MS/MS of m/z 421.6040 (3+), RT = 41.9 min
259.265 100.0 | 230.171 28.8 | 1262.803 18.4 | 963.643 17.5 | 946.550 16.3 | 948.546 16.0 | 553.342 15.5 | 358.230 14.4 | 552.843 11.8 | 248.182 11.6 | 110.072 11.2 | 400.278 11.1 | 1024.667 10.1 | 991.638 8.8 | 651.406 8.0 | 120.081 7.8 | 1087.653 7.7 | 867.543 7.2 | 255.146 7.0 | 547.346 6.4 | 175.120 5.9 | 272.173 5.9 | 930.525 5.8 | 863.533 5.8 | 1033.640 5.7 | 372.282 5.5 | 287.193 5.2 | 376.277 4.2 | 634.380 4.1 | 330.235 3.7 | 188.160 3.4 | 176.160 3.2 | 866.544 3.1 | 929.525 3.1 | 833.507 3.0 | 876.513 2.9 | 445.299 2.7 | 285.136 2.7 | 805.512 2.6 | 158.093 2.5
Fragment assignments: y1 +R = 175.120, y2 +P = 272.173, y5 +FSK[TMT6plex] = 863.533, b1 +[TMT6plex]-G = 287.193, b2 +L = 400.278, b3 +F = 547.346, b4 +S = 634.380, b5 +K[TMT6plex] = 991.638, y1-NH3 = 158.093, y2-NH3 = 255.146, a2 = 372.282, a5 = 963.643, parent = 1262.803, imm F = 120.081, cleaved tag = 230.171
Sequences that fit:
1) [TMT6plex]-GLFSK[TMT6plex]PR	very high
Mods: a TMT 6/10/11-plex tag on the N-terminus and a TMT 6/10/11-plex tag on K5
Precursor mass error: -0.8 ppm
Protein: Cell shape-determining protein Mbl (mbl, P39751)
Protein positions: 91-97
Protein's organism: Bacillus subtilis
Observed mass: 1261.790 Da

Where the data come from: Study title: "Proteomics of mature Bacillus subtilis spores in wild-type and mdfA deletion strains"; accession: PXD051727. Sample: Bacillus subtilis PY79. Experimental condition: strain: PY79; material: mature spores; extract: high pH reversed-phase peptide fraction; fraction: 8. Protease for the digest: trypsin. Analysis was carried out on Orbitrap Fusion.